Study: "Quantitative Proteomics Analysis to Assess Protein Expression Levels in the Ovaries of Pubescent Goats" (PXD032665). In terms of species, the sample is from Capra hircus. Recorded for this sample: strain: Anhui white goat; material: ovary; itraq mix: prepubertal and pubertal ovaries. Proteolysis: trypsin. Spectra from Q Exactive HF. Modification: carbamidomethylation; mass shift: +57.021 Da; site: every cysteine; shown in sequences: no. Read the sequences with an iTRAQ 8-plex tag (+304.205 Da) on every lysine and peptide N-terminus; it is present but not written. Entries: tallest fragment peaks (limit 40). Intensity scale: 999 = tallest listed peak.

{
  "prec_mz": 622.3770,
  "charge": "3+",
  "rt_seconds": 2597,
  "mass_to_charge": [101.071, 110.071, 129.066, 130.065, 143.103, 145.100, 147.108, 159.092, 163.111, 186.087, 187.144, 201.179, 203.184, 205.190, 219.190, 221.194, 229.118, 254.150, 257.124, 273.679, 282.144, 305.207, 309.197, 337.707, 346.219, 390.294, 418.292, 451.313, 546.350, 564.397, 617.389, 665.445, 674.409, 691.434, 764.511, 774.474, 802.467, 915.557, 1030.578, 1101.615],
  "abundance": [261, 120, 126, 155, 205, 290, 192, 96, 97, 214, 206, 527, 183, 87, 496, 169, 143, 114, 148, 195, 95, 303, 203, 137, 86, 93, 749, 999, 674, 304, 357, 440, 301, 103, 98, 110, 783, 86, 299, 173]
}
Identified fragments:
| m/z | ion |
|---|---|
| 451.313 | y1 +K |
| 564.397 | y2 +L |
| 665.445 | y3 +T |
| 764.511 | y4 +V |
| 418.292 | b1 +I |
| 546.350 | b2 +Q |
| 617.389 | b3 +A |
| 674.409 | b4 +G |
| 802.467 | b5 +Q |
| 915.557 | b6 +I |
| 1030.578 | b7 +D |
| 1101.615 | b8 +A |
| 390.294 | a1 |
| 774.474 | a5 |
| 129.066 | internal AG |
| 186.087 | internal GQ |
| 229.118 | internal ID |
| 257.124 | internal QAG |
| 101.071 | immonium Q |
| 305.207 | cleaved tag |
Candidates, best first:
#1 IQAGQIDAVTLK [0.99]
Modified residues: only the fixed ones; Chemical formula: C69[13C]14H145N21[15N]2O24; Mass error: -8.1 ppm; Explained intensity: 64%; Backbone bonds with an ion: 11 of 11; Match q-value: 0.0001; Protein: Melanotransferrin (MELTF, A0A452FXA4); Position in protein: 410-421; Species: Capra hircus; Precursor neutral mass: 1864.109 Da; Order not shown by the fragments: none